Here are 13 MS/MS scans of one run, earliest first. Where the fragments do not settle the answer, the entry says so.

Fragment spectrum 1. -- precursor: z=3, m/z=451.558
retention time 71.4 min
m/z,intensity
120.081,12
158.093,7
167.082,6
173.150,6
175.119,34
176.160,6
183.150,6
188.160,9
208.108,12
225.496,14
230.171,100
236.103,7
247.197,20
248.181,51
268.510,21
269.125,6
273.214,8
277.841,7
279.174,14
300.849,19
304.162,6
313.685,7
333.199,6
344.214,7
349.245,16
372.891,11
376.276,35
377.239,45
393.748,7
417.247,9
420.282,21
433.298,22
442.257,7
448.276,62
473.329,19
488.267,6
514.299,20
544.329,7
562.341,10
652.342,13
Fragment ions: imm F at 120.081 | y_1-NH3 at 158.093 | y_1 at 175.119 | whole tag at 230.171 | y_2 at 304.162 | a_1 at 349.245 | b_1 at 377.239 | y_3 at 417.247 | a_2 at 420.282 | b_2 at 448.276 | y_4 at 514.299
Best match: [+229.1629]-FAHSS[+79.9663]PLER - likely; [+229.1629]-FAHS[+79.9663]SPLER - long shot
The site of the modification is ambiguous.

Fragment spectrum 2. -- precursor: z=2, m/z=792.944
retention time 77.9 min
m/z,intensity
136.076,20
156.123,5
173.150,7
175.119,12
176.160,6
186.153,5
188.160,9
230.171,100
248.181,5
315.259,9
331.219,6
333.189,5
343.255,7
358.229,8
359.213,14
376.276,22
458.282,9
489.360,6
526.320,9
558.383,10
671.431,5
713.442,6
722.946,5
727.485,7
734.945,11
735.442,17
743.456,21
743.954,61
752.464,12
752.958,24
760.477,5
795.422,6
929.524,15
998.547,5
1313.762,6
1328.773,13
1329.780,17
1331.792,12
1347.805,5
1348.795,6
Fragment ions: whole tag at 230.171 | a_1 at 331.219 | b_1 at 359.213 | y_1 at 376.276 | b_2 at 458.282 | y_2 at 489.360 | y_3-H3PO4 at 558.383 | p-H3PO4++ at 743.954 | b_6 at 929.524 | b_7-H3PO4 at 998.547
Best match: [+229.1629]-EVVRTDS[+79.9663]LK[+229.1629] - near certain
Residues the ladder does not order: V3-D6

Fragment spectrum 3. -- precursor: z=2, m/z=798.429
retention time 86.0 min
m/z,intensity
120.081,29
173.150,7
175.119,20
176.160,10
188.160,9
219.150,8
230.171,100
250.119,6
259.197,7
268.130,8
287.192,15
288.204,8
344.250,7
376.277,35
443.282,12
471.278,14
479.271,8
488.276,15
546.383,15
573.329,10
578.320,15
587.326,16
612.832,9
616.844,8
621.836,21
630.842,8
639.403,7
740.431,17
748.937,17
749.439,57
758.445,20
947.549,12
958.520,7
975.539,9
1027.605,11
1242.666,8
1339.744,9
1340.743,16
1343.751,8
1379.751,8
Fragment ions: whole tag at 230.171 | a_1 at 259.197 | b_1 at 287.192 | y_1 at 376.277 | a_3 at 443.282 | b_3 at 471.278 | y_3 at 546.383 | p-H3PO4++ at 749.439 | y_8-H3PO4 at 1027.605
Best match: [+229.1629]-GPSPVS[+79.9663]SEGIK[+229.1629] - toss-up; [+229.1629]-GPSPVSS[+79.9663]EGIK[+229.1629] - long shot
The site of the modification is ambiguous.

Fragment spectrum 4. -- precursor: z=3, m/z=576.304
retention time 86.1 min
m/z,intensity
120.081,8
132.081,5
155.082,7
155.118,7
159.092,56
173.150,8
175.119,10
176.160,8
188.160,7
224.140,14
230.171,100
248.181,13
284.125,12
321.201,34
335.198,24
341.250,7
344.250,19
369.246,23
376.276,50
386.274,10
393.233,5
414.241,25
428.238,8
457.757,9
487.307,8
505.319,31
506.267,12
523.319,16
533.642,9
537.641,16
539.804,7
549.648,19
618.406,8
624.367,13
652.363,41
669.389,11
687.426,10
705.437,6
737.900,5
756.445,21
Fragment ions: internal-PG at 155.082 | imm W at 159.092 | whole tag at 230.171 | internal-PGE at 284.125 | b_4++ at 335.198 | y_1 at 376.276 | b_1 at 386.274 | b_5++ at 428.238 | y_2-H2O at 487.307 | y_2 at 505.319 | b_7-H3PO4++ at 506.267 | b_3-NH3 at 523.319 | y_3 at 618.406 | b_4-NH3 at 652.363 | b_4 at 669.389 | y_4-H2O at 687.426 | y_4 at 705.437
Best match: [+229.1629]-RPGEWS[+79.9663]SLEK[+229.1629] - very likely; [+229.1629]-RPGEWSS[+79.9663]LEK[+229.1629] - long shot
The site of the modification is ambiguous.
Residues the ladder does not order: P2-E4

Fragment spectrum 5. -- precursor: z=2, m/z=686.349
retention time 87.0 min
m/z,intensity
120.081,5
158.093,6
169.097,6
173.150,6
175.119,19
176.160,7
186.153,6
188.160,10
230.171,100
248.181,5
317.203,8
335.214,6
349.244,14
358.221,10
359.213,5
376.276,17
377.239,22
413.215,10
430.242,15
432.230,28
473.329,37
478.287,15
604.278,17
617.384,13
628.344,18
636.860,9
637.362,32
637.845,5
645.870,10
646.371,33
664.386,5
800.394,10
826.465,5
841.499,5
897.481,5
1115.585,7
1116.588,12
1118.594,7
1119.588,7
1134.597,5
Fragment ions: imm F at 120.081 | y_1-NH3 at 158.093 | y_1 at 175.119 | whole tag at 230.171 | a_1 at 349.244 | b_1 at 377.239 | y_4-NH3 at 413.215 | y_4 at 430.242 | b_2 at 478.287 | y_6 at 628.344 | p-H3PO4++ at 637.362 | y_9-H3PO4 at 897.481
Best match: [+229.1629]-FTVS[+79.9663]PTPASR - very likely; [+229.1629]-FTVSPT[+79.9663]PASR - long shot
The site of the modification is ambiguous.
Residues the ladder does not order: V3-S4, P5-T6, P7-S9

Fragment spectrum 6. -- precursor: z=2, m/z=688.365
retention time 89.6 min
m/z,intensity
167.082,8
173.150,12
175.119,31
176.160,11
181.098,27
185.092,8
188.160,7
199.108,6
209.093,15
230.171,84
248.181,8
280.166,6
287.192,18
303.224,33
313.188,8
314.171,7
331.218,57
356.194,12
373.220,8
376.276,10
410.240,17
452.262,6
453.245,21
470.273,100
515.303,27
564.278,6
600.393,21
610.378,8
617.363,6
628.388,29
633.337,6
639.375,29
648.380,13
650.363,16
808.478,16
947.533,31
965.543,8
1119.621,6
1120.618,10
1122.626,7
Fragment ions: internal-PS-H2O at 167.082 | y_1 at 175.119 | internal-PT-H2O at 181.098 | internal-PS at 185.092 | internal-PT at 199.108 | whole tag at 230.171 | a_1 at 303.224 | b_1 at 331.218 | y_3-NH3 at 356.194 | y_3 at 373.220 | y_4-H2O at 452.262 | y_4-NH3 at 453.245 | y_4 at 470.273 | b_3 at 515.303 | a_4 at 600.393 | b_4-H2O at 610.378 | b_4 at 628.388 | p-H3PO4++ at 639.375 | y_6-H3PO4 at 650.363 | b_6-H3PO4 at 808.478 | y_9-H3PO4 at 947.533
Best match: [+229.1629]-TPSLPT[+79.9663]PPTR - near certain
Residues the ladder does not order: P2-S3, P5-T6, P8-T9

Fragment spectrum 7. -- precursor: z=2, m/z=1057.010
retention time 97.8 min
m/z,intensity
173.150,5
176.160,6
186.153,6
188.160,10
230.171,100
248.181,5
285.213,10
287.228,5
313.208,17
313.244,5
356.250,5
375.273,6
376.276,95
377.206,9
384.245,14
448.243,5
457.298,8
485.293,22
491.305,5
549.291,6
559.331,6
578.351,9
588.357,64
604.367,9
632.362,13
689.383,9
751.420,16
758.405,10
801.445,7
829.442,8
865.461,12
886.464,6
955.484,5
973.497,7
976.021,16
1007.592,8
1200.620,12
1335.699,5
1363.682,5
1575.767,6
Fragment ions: whole tag at 230.171 | y_1 at 376.276 | b_1 at 377.206 | b_2-CH4SO at 384.245 | b_2 at 448.243 | b_3-CH4SO at 485.293 | y_2 at 491.305 | b_3 at 549.291 | y_3 at 588.357 | b_4-CH4SO at 632.362 | b_5-CH4SO at 689.383 | y_4 at 751.420 | y_5 at 865.461
Best match: [+229.1629]-M[+15.9949]ATFGS[+79.9663]AGSINYPDK[+229.1629] - toss-up; [+229.1629]-M[+15.9949]ATFGSAGS[+79.9663]INYPDK[+229.1629] - long shot
The site of the modification is ambiguous.

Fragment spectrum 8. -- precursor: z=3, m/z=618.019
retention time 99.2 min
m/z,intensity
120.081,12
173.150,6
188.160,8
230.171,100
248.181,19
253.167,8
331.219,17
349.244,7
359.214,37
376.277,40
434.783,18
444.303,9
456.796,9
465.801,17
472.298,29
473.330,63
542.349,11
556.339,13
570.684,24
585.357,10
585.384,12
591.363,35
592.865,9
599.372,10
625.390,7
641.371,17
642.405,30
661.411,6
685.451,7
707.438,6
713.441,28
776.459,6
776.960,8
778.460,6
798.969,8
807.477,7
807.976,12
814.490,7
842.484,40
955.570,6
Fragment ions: whole tag at 230.171 | a_1 at 331.219 | b_1 at 359.214 | y_1 at 376.277 | a_2 at 444.303 | y_6-H3PO4++ at 456.796 | b_2 at 472.298 | y_2 at 473.330 | y_3-H3PO4 at 542.349 | b_8++ at 556.339 | p-H3PO4+++ at 585.357 | b_3 at 585.384 | b_10-H3PO4++ at 641.371 | b_4 at 642.405 | a_5 at 685.451 | b_5 at 713.441 | a_6 at 814.490 | b_6 at 842.484 | b_7 at 955.570
Best match: [+229.1629]-ELLGAELRTS[+79.9663]PK[+229.1629] - very likely
Residues the ladder does not order: T9-S10

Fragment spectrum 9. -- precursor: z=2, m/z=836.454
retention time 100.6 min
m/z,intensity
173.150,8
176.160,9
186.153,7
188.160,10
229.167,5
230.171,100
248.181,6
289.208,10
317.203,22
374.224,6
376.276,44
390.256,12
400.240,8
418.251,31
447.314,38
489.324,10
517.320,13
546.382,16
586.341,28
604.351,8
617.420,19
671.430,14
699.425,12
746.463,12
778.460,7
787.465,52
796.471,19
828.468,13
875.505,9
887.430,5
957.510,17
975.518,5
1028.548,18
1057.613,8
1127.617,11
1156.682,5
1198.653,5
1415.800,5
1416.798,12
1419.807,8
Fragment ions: whole tag at 230.171 | a_1 at 289.208 | b_1 at 317.203 | y_1 at 376.276 | a_2 at 390.256 | b_2-H2O at 400.240 | b_2 at 418.251 | y_2 at 447.314 | a_3 at 489.324 | b_3 at 517.320 | y_3 at 546.382 | b_4-H3PO4 at 586.341 | y_4 at 617.420 | b_5-H3PO4 at 699.425 | y_5 at 746.463 | p-H3PO4++ at 787.465 | b_6-H3PO4 at 828.468 | y_6 at 875.505 | b_7-H3PO4 at 957.510 | b_8-H3PO4 at 1028.548 | y_8-H3PO4 at 1057.613 | b_9-H3PO4 at 1127.617 | y_9-H3PO4 at 1156.682 | b_10-H3PO4 at 1198.653
Best match: [+229.1629]-STVS[+79.9663]IEEAVAK[+229.1629] - near certain
Residues the ladder does not order: S4-I5

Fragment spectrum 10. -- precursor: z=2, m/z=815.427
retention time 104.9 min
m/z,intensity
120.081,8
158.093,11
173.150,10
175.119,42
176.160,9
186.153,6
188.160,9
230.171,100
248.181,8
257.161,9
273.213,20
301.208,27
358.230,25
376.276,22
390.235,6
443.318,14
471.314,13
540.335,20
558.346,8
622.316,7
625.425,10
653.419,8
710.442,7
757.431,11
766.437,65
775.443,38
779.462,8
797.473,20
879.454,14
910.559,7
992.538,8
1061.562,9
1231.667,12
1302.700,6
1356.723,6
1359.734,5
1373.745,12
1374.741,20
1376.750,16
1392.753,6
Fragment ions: y_1-NH3 at 158.093 | y_1 at 175.119 | whole tag at 230.171 | y_2-NH3 at 257.161 | a_1 at 273.213 | b_1 at 301.208 | b_2 at 358.230 | a_3 at 443.318 | b_3 at 471.314 | b_4-H3PO4 at 540.335 | y_6 at 622.316 | b_5-H3PO4 at 653.419 | b_6-H3PO4 at 710.442 | p-H3PO4++ at 766.437 | b_7-H3PO4 at 797.473 | y_9 at 879.454 | b_8-H3PO4 at 910.559 | y_10 at 992.538 | y_11-H3PO4 at 1061.562 | y_13-H3PO4 at 1231.667
Best match: [+229.1629]-AGLS[+79.9663]LGSISSSSVR - near certain
Residues the ladder does not order: G6-I8, S9-V13

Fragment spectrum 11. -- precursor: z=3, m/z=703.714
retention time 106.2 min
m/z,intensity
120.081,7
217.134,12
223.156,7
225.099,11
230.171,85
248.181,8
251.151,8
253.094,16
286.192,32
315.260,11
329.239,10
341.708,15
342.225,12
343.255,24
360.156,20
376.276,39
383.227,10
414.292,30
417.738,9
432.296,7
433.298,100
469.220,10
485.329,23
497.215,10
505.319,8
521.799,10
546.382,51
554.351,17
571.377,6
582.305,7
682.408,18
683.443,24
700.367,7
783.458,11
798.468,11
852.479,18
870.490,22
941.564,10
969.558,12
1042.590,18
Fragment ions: imm F at 120.081 | internal-HL-CO at 223.156 | internal-DH-CO at 225.099 | whole tag at 230.171 | internal-HL at 251.151 | internal-DH at 253.094 | a_1 at 315.260 | y_4++ at 342.225 | b_1 at 343.255 | internal-PFD at 360.156 | y_1 at 376.276 | b_2 at 414.292 | y_2 at 433.298 | b_3 at 485.329 | internal-PFDH at 497.215 | y_7++ at 521.799 | y_3 at 546.382 | b_4-H3PO4 at 554.351 | b_5-H3PO4 at 682.408 | y_4 at 683.443 | b_6-H3PO4 at 783.458 | y_5 at 798.468 | b_7-H3PO4 at 870.490 | b_8-H3PO4 at 969.558 | y_7 at 1042.590
Best match: [+229.1629]-LAAS[+79.9663]QTSVPFDHLGK[+229.1629] - very likely
Residues the ladder does not order: S4-V8, P9-F10

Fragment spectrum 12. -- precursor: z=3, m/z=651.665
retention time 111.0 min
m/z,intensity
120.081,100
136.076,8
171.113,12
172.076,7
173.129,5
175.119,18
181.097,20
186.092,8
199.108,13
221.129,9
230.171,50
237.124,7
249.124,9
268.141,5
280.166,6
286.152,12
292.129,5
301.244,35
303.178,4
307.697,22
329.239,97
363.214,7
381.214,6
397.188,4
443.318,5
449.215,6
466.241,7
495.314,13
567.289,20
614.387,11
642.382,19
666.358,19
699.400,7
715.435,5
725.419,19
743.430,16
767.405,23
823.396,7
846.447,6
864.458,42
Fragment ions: imm F at 120.081 | imm Y at 136.076 | internal-TP-CO at 171.113 | y_1 at 175.119 | internal-TP-H2O at 181.097 | internal-TP at 199.108 | internal-FT-CO at 221.129 | whole tag at 230.171 | internal-FT at 249.124 | y_2-NH3 at 286.152 | internal-YQ at 292.129 | a_1 at 301.244 | y_2 at 303.178 | b_1 at 329.239 | y_3-NH3 at 449.215 | y_3 at 466.241 | b_3-H3PO4 at 495.314 | y_4 at 567.289 | b_4-H3PO4 at 642.382 | y_5 at 666.358 | b_5-H3PO4 at 743.430 | y_6 at 767.405 | b_5-H2O at 823.396 | y_7-H2O at 846.447 | y_7 at 864.458
Best match: [+229.1629]-VPS[+79.9663]FTFTPTVTYQR - very likely
Residues the ladder does not order: P2-T7

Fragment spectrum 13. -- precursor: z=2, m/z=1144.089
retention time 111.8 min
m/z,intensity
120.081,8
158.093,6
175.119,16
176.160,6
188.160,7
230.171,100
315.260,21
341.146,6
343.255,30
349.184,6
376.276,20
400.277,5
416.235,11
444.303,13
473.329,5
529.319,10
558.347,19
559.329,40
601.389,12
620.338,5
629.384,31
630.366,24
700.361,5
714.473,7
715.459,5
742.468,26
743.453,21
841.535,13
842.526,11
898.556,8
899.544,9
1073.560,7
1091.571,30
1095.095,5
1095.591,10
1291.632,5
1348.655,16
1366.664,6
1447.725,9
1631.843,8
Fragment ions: y_1-NH3 at 158.093 | y_1 at 175.119 | whole tag at 230.171 | a_1 at 315.260 | b_1 at 343.255 | y_3 at 349.184 | b_2 at 444.303 | b_3 at 558.347 | a_4 at 601.389 | y_6 at 620.338 | b_4 at 629.384 | a_5 at 714.473 | b_5 at 742.468 | b_6 at 841.535 | b_7 at 898.556 | y_11-H2O at 1073.560 | y_11 at 1091.571 | p-H3PO4++ at 1095.095 | p-H3PO4++ 13C at 1095.591 | y_13-H3PO4 at 1291.632 | y_14-H3PO4 at 1348.655 | y_15-H3PO4 at 1447.725 | y_17-H3PO4 at 1631.843
Best match: [+229.1629]-LTNALVGMS[+79.9663]PSSSLSALSSR - very likely
Residues the ladder does not order: M8-S9, P10-L14, S15-L17

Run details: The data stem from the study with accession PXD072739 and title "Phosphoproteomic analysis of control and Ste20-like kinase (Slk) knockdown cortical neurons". Taxonomy: Mus musculus. Neurons lysed in SDS buffer with phosphatase inhibitors, lyophilized, trypsin digested, TMT10plex labelled, pooled, phosphopeptide enriched, fractionated by hydrophilic ion chromatography, analysed by nano LC-MS/MS on a Q Exactive. Recorded for this sample: material: cultured cortical neurons; time: 14-15 days in vitro; medium: Basal Medium Eagle with B-27, FBS, glucose, L-glutamine; extract: phosphopeptide enrichment; mixed conditions: control vector (channels 126-128C) and Slk knockdown shRNA (channels 129N-131). Cleaved with trypsin. The fragmentation method was HCD, and the measurements were made on Q Exactive.